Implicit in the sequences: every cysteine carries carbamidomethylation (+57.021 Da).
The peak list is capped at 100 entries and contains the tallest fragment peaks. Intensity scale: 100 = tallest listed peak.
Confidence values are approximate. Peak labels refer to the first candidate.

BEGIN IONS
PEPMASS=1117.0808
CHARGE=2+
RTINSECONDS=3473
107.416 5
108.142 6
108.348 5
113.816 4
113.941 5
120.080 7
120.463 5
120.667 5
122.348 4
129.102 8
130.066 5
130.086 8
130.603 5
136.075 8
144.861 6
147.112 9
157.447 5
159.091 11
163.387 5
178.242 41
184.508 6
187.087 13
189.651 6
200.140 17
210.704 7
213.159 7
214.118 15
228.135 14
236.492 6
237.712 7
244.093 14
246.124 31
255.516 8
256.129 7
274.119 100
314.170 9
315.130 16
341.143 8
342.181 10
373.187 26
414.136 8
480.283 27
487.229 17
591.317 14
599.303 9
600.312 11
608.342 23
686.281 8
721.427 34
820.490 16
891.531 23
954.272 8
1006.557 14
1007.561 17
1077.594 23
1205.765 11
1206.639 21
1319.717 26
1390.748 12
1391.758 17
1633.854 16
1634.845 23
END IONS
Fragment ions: 129.102 -> y1-H2O, 130.086 -> y1-NH3, 136.075 -> imm(Y), 147.112 -> y1, 159.091 -> imm(W), 200.140 -> int. NI-CO, 213.159 -> int. VI, 214.118 -> int. VN, 228.135 -> int. NI, 244.093 -> int. NE, 246.124 -> a2, 274.119 -> b2, 314.170 -> int. EAL, 315.130 -> int. NEA, 373.187 -> b3, 480.283 -> y4, 487.229 -> b4, 591.317 -> y5-NH3, 600.312 -> b5, 608.342 -> y5, 721.427 -> y6, 820.490 -> y7, 891.531 -> y8, 1006.557 -> y9, 1007.561 -> y9 iso1, 1077.594 -> y10, 1206.639 -> y11, 1319.717 -> y12, 1390.748 -> y13, 1391.758 -> y13 iso1, 1633.854 -> y15, 1634.845 -> y15 iso1
Interpretation: SWVNINEALEADAVIQGYIK - 0.99
Modifications: none | Precursor mass error: +2.0 ppm

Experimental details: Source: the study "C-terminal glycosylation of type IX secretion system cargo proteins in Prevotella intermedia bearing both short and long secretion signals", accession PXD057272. This one is from Prevotella intermedia ATCC 25611 = DSM 20706. Conditions of this sample: strain: ATCC 25611; medium: brain-heart infusion and tryptic soy broth with hemin, vitamin K and cysteine; time: 24 h growth. The digestion used trypsin. Acquisition instrument: Orbitrap Fusion Lumos.